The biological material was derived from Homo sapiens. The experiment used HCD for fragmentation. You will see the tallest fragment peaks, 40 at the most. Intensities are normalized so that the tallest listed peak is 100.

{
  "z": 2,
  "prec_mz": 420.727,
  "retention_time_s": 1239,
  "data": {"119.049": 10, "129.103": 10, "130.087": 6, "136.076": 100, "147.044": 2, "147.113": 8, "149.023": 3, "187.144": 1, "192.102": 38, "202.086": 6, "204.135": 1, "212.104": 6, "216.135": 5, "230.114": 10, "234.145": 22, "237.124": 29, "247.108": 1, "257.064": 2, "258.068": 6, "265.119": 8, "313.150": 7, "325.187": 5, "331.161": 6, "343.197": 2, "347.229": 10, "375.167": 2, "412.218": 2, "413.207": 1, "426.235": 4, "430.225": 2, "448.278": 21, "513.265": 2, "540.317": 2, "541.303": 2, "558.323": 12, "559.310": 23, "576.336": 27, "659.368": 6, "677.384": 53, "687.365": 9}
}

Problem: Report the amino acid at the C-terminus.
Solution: K = lysine.

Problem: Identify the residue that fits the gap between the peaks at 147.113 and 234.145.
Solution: The gap equals 87.032 and corresponds to serine (S), which has a residue mass of 87.032.

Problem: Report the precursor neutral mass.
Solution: 839.439 Da, found by subtracting 1.00728 from the m/z and multiplying the difference by 2.

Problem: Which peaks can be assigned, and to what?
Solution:
imm Y	136.076
y6	677.384
a2	237.124
y5	576.336
y5-NH3	559.310
y2	234.145
y4	448.278
y5-H2O	558.323
internal-TQ	230.114
y1-H2O	129.103
y3	347.229
b2	265.119
y1	147.113
internal-TQT-H2O	313.150
internal-TQ-H2O	212.104
internal-TQT	331.161
y1-NH3	130.087
y6-H2O	659.368
y2-H2O	216.135
internal-QTL-H2O	325.187
p-NH3++	412.218
b3-H2O	375.167
internal-QTL	343.197
b2-H2O	247.108

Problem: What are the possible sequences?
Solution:
1. YTQTLSK (confident, 99%)

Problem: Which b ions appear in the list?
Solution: b2.

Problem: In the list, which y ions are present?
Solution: y1, y2, y3, y4, y5 and y6.

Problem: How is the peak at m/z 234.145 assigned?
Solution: It is y2 at m/z 234.145: the last 2 residues (SK), charge 1+.

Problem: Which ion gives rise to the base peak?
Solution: m/z 136.076 = imm Y; the immonium ion of tyrosine.